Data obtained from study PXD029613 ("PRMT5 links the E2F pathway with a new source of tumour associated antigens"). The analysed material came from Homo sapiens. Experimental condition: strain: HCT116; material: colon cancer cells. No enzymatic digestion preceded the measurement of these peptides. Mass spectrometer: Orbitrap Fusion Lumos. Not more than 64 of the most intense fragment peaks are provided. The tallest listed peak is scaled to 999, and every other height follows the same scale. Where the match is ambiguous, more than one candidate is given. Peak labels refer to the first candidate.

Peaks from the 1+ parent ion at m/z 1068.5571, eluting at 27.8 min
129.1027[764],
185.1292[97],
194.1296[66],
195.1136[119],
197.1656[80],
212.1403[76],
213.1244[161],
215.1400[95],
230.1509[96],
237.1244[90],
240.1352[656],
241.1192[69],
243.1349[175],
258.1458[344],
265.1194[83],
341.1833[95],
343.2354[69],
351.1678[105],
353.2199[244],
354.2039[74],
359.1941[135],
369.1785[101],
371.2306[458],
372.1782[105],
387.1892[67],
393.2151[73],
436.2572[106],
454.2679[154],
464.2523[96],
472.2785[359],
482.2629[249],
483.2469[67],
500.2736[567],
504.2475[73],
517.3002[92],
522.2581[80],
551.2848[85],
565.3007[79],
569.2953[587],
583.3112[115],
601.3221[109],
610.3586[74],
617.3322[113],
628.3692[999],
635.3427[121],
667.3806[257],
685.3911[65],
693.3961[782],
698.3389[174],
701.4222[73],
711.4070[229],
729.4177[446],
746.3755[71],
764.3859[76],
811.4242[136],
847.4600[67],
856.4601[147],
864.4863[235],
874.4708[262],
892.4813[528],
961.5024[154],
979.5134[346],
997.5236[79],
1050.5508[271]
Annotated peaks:
| m/z | ion |
|---|---|
| 215.1400 | int(EL-CO) |
| 230.1509 | a2+ |
| 237.1244 | int(TY-CO) |
| 243.1349 | int(EL) |
| 258.1458 | b2+ |
| 265.1194 | int(TY) |
| 341.1833 | int(EKT-H2O) |
| 343.2354 | a3+ |
| 359.1941 | int(EKT) |
| 371.2306 | b3+ |
| 372.1782 | int(ELE) |
| 393.2151 | int(KTY) |
| 472.2785 | a4+ |
| 482.2629 | b4-H2O+ |
| 483.2469 | b4-NH3+ |
| 500.2736 | b4+ |
| 522.2581 | int(EKTY) |
| 551.2848 | y5-H2O+ |
| 569.2953 | y5+ |
| 610.3586 | b5-H2O+ |
| 628.3692 | b5+ |
| 698.3389 | y6+ |
| 701.4222 | a6+ |
| 711.4070 | b6-H2O+ |
| 729.4177 | b6+ |
| 811.4242 | y7+ |
| 864.4863 | a7+ |
| 874.4708 | b7-H2O+ |
| 892.4813 | b7+ |
| 961.5024 | b8-H2O+ |
| 979.5134 | b8+ |
| 1050.5508 | p-H2O+ |
Peptide candidates:
* KELEKTYSA, confident
Modified residues: none
Monoisotopic mass: 1067.5499 Da
Error: -0.1 ppm
Share of listed intensity explained: 59%
Backbone bonds with an ion: 7 of 8
Source protein: Prelamin-A/C (LMNA, P02545)
Measured neutral mass: 1067.550 Da